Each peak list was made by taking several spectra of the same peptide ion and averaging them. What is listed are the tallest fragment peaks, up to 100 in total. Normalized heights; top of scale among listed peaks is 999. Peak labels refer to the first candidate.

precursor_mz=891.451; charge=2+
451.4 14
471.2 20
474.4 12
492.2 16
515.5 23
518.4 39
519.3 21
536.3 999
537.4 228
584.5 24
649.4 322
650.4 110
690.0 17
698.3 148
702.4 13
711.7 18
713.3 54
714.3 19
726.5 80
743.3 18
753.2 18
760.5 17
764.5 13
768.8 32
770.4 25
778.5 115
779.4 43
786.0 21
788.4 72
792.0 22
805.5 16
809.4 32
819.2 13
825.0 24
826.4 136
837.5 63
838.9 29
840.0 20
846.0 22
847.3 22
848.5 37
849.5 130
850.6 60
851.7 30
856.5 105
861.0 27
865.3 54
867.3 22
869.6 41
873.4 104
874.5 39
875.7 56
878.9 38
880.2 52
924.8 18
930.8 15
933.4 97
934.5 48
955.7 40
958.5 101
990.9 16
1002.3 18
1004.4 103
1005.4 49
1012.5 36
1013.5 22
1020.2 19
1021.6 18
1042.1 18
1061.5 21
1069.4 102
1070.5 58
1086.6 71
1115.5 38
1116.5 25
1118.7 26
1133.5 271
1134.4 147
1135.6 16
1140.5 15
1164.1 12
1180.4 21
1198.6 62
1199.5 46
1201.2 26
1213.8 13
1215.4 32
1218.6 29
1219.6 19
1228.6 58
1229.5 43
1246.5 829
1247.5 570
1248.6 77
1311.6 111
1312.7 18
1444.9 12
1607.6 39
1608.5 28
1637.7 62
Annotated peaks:
m/z 536.3: y4
m/z 649.4: y5 +L
m/z 778.5: y6 +E
m/z 849.5: y7 +A
m/z 1012.5: y8 +Y
m/z 1069.4: y9 +G
m/z 1198.6: y10 +E
m/z 1311.6: y11 +L
m/z 713.3: b6
m/z 770.4: b7 +G
m/z 933.4: b8 +Y
m/z 1004.4: b9 +A
m/z 1133.5: b10 +E
m/z 1246.5: b11 +L
m/z 1607.6: b14 +PTY
m/z 1115.5: b10-H2O
m/z 1228.6: b11-H2O
m/z 1218.6: a11
m/z 537.4: y4 M+1
m/z 650.4: y5 M+1
m/z 714.3: b6 M+1
m/z 779.4: y6 M+1
m/z 850.6: y7 M+1
m/z 934.5: b8 M+1
m/z 1005.4: b9 M+1
m/z 1013.5: y8 M+1
m/z 1070.5: y9 M+1
m/z 1116.5: b10-H2O M+1
m/z 1134.4: b10 M+1
m/z 1199.5: y10 M+1
m/z 1229.5: b11-H2O M+1
m/z 1247.5: b11 M+1
m/z 1312.7: y11 M+1
m/z 1608.5: b14 M+1
Peptide matches:
  DEILLEGYAELPTYR	confident
Molecular formula: C81H124N18O27 | Explained intensity: 68% | Taxon: Schizosaccharomyces pombe | Residues the ladder does not order: D1-L4, P12-Y14

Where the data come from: The sample comes from Schizosaccharomyces pombe. The experiment used CID for fragmentation. Fragment masses are of low resolution, good to about 0.5 m/z.